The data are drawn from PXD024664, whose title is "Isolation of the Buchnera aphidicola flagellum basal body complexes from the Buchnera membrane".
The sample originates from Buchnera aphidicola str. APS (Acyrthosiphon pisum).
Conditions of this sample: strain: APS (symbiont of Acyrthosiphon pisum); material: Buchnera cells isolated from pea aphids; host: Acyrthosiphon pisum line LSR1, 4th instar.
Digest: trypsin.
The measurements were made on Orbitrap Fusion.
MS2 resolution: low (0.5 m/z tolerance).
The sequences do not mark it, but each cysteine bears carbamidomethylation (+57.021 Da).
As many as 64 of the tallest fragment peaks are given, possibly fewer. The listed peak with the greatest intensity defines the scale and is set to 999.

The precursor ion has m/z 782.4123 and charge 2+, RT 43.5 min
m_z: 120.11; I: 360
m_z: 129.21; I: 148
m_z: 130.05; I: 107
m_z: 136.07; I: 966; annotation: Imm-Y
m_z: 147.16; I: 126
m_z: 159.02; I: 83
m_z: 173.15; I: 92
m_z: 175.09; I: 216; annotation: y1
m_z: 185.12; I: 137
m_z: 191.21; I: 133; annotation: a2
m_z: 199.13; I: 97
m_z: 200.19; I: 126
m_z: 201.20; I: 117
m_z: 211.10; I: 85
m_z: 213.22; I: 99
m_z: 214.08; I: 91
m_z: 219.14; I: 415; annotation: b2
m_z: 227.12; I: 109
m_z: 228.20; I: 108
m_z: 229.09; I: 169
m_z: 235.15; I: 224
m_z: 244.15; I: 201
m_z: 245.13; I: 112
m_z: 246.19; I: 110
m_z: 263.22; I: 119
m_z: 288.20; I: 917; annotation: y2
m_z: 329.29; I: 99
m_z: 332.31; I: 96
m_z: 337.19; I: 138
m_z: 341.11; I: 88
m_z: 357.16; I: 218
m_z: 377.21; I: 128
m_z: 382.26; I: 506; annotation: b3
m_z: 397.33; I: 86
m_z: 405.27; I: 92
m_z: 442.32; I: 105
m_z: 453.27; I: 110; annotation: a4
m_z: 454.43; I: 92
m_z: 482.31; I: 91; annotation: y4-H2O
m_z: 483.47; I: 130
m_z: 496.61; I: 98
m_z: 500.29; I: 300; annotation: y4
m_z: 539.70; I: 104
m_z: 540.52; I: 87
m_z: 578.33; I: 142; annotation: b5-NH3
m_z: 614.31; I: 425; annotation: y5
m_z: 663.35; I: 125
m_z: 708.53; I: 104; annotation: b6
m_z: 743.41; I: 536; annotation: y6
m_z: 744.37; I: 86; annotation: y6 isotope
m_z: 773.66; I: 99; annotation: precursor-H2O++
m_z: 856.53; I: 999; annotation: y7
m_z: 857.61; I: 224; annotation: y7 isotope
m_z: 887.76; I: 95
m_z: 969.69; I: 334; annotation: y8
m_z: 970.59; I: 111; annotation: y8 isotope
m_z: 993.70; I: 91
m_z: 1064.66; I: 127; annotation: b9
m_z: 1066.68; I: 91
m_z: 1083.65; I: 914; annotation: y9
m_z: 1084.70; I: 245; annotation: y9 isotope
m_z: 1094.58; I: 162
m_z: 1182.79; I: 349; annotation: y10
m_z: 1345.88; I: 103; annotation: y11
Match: FAYVNILENPDIR 99%
Molecular formula: C72H110N18O21 | Theoretical neutral mass: 1562.8093 Da | Error: +0.5 ppm | Intensity explained: 63% | Bonds covered: 10 of 12 | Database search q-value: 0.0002 | Observed mass: 1562.810 Da